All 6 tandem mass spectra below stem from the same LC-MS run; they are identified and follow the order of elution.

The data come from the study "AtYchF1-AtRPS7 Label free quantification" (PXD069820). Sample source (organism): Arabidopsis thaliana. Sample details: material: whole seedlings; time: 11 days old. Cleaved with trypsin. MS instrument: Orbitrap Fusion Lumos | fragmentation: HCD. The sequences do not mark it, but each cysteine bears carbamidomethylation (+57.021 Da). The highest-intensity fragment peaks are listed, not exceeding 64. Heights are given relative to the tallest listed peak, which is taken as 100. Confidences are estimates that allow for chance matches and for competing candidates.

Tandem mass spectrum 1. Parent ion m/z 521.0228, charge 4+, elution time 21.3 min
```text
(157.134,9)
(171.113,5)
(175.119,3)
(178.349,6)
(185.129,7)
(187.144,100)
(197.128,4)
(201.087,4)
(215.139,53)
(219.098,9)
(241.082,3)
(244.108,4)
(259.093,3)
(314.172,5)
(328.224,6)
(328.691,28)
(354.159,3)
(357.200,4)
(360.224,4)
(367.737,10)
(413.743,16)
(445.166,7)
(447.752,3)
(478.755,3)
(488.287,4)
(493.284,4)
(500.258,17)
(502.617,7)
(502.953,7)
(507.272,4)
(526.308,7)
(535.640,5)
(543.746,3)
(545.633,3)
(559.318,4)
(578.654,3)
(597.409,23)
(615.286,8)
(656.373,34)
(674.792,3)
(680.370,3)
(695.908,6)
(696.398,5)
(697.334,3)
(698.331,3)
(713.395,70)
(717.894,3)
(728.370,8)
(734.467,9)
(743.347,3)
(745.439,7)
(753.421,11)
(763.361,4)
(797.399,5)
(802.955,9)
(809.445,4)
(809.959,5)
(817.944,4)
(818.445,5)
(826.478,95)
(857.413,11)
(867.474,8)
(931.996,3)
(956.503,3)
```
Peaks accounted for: y2 +AE 219.10, b8 956.50, b8(2+) 478.76, b9(2+) +G 507.27, b13(2+) 717.89, b14(2+) +A 753.42, b14(3+) 502.62, b15(2+) +V 802.96, b15(3+) 535.64, b16(2+) +E 867.47, b16(3+) 578.65, b17(2+) +E 932.00, y2-H2O 201.09, b14(3+) iso1 502.95
First choice: DHRPISLHGPKPVAVEEAE, probability 90%
Mass error: -3.9 ppm
Share of listed intensity explained: 11%
Organism: Arabidopsis thaliana
Further peaks fit a co-eluting peptide: TILGPAQNVK, charge 2, m/z 520.81; its peaks: b2 215.14, b3 328.22, y3 360.22, y5 559.32, y6 656.37, y7 713.40, y8 826.48

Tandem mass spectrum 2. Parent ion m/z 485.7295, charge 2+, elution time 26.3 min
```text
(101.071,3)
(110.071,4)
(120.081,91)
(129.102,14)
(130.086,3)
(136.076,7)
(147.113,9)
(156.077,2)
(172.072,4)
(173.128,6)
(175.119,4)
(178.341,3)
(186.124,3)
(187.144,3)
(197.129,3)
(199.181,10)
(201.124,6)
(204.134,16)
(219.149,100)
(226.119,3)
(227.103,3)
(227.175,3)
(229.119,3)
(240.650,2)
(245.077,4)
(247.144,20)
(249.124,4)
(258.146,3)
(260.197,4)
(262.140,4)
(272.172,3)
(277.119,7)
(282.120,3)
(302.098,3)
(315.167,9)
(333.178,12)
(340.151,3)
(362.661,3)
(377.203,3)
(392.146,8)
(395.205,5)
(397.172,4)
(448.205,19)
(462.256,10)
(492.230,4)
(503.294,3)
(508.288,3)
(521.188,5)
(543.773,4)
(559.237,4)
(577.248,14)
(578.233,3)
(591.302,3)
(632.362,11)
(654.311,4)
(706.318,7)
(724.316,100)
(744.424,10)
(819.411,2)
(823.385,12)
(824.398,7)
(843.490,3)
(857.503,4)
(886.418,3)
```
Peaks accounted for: y1 +K 147.11, y2 +G 204.13, y3 +E 333.18, y4 +D 448.21, y5 +E 577.25, y6 +F 724.32, y6(2+) 362.66, y7 +V 823.39, b2 +FV 247.14, y1-H2O 129.10, y1-NH3 130.09, y2-H2O 186.12, y3-H2O 315.17, y5-H2O 559.24, a2 219.15, int. ED 245.08, int. FE-CO 249.12, int. FE 277.12, int. DEG 302.10, int. FED 392.15, int. FEDE 521.19, imm. F 120.08
First choice: FVFEDEGK, probability 99%
Mass error: +0.1 ppm
Share of listed intensity explained: 72%
Further peaks fit a co-eluting peptide: GSHIIQIDVDTEK, charge 3, m/z 485.59; its peaks: b3 282.12, y3 377.20, b4 395.21, y4 492.23, b5 508.29, y5 591.30, y7 819.41

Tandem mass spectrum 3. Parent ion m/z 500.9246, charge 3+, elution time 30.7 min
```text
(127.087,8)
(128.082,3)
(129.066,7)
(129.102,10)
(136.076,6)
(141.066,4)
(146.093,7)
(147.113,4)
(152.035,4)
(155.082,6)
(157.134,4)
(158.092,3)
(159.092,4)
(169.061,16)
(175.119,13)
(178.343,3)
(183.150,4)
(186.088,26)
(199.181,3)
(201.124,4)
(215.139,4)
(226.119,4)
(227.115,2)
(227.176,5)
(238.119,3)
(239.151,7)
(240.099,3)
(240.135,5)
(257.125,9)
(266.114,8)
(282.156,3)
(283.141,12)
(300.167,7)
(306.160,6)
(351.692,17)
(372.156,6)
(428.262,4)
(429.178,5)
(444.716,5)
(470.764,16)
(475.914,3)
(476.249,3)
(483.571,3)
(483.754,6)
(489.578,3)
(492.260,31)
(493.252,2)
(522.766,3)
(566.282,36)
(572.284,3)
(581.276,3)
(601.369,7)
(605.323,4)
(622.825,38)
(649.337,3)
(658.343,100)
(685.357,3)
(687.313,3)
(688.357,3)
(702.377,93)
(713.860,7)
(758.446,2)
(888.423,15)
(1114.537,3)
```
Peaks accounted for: y1 +R 175.12, y2 +M 306.16, y7 888.42, y7(2+) 444.72, y8(2+) +R 522.77, y9(2+) +S 566.28, y10(2+) +I 622.83, y11(2+) +A 658.34, b2 +GQ 186.09, b3 +A 257.13, y9-NH3 1114.54, y11-H2O(2+) 649.34, y12-NH3(2+) 713.86, b2-NH3 169.06, b3-NH3 240.10, a2 158.09, int. IS 201.12, int. AISR 428.26, imm. W 159.09
First choice: GQAISRPPAWMMR, probability 99%
Mass error: +2.0 ppm
Share of listed intensity explained: 46%

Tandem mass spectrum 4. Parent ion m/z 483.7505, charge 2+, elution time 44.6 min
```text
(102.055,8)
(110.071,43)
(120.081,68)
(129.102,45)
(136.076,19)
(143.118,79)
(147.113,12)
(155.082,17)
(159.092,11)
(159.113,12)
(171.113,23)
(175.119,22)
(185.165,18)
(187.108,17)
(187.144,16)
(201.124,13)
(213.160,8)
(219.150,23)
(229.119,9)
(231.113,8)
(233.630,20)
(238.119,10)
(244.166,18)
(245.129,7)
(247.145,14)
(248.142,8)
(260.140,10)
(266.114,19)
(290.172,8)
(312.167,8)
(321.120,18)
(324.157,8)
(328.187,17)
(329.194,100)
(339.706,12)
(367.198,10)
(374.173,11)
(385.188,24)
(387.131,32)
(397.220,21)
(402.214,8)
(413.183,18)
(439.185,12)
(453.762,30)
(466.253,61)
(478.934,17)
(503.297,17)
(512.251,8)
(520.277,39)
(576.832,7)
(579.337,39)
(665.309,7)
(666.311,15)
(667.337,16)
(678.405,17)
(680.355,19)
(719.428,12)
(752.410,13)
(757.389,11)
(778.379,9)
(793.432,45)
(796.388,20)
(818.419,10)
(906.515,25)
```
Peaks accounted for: y1 +K 147.11, y4 +PFE 520.28, y6 +EF 796.39, b2 +GI 171.11, y1-H2O 129.10, y6-H2O 778.38, a2 143.12, int. EFP 374.17, imm. E 102.06, imm. F 120.08
First choice: GIEFPFEK, probability 98%
Mass error: +0.6 ppm
Share of listed intensity explained: 24%
Organism: Arabidopsis thaliana

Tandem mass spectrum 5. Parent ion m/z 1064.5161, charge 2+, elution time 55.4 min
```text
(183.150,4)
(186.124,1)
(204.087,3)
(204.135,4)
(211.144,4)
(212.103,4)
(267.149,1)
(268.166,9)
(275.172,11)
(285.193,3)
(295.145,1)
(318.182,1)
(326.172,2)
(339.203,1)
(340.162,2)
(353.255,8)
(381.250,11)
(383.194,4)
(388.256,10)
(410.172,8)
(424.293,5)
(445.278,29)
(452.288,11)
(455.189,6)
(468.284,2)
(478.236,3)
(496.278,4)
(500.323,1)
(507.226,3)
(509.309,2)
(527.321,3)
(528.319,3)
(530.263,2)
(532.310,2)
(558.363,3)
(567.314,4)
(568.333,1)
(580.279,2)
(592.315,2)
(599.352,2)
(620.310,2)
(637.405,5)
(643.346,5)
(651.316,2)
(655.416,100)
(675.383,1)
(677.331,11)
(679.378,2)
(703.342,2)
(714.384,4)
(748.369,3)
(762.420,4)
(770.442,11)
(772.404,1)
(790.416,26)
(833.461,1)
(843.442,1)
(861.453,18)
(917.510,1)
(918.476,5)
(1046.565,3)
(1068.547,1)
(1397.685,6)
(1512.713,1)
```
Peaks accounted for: y5 532.31, y6 +F 679.38, y9 +NQF 1068.55, y12 +PTM 1397.69, y13 +D 1512.71
First choice: LYPNQDPTMNQFFANSLK, probability 90%
Mass error: +3.8 ppm
Share of listed intensity explained: 3%

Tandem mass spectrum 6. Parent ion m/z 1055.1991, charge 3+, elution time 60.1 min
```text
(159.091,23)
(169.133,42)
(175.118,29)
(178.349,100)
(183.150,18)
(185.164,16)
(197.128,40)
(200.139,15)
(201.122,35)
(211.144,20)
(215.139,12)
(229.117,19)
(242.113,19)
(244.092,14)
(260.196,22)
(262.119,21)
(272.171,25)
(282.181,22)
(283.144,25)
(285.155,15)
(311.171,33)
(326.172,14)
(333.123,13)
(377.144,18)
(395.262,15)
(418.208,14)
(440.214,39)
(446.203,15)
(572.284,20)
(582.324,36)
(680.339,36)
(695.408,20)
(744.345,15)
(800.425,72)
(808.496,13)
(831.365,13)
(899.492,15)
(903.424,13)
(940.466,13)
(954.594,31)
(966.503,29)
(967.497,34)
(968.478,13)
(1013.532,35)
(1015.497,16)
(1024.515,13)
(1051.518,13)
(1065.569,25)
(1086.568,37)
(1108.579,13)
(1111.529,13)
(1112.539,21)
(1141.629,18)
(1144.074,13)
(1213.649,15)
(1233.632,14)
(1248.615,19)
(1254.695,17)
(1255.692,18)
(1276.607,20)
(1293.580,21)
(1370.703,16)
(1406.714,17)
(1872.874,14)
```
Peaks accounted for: y1 +R 175.12, y4 +EGG 418.21, y8 800.43, y9 +V 899.49, y10 +N 1013.53, y11 +K 1141.63, y12 +I 1254.70, y19(2+) 1051.52, y23(2+) 1248.62, b2 +DI 229.12, b3 +P 326.17, a2 201.12, int. EGG 244.09, int. PIA 282.18, int. PVN 311.17, int. PIAI 395.26, int. PVNE 440.21, y12 iso1 1255.69
First choice: DIPVNEPIAIMVEEEDDIKNVPATIEGGR, probability 90%
Mass error: +0.0 ppm
Share of listed intensity explained: 30%